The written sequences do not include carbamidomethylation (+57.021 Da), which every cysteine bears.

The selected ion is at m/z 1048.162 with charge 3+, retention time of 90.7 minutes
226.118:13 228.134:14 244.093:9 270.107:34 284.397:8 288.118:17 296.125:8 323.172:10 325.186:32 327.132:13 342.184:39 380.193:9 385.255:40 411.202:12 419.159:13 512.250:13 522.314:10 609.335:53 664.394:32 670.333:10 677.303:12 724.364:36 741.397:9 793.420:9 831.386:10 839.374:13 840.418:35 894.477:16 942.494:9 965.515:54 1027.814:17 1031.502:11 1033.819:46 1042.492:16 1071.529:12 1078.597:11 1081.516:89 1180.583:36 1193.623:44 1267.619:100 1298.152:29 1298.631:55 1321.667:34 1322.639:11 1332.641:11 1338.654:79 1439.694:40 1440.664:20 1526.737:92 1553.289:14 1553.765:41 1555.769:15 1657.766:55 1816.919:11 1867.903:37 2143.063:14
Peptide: (ac)-SSWGTGSTNKNLPIMSTASVEIDDALYSR
Reliability: 0.90
Calculated monoisotopic mass: 3141.4925 Da; Intensity explained: 48%; Protein match: Ubiquitin-like modifier-activating enzyme 6 (UBA6, A0AVT1); Location: 18-46; Species: Homo sapiens
What each peak is: 609.335: y5; 724.364: y6 +D; 839.374: y7 +D; 1081.516: y9 +EI; 1180.583: y10 +V; 1267.619: y11 +S; 1338.654: y12 +A; 1439.694: y13 +T; 1526.737: y14 +S; 1657.766: y15 +M; 1867.903: y17 +PI; 1031.502: b20^2+; 1042.492: prec-NH3^3+; 228.134: int NL; 325.186: int NLP; 342.184: int PIM

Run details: Sample: Homo sapiens. The fragments were produced by HCD.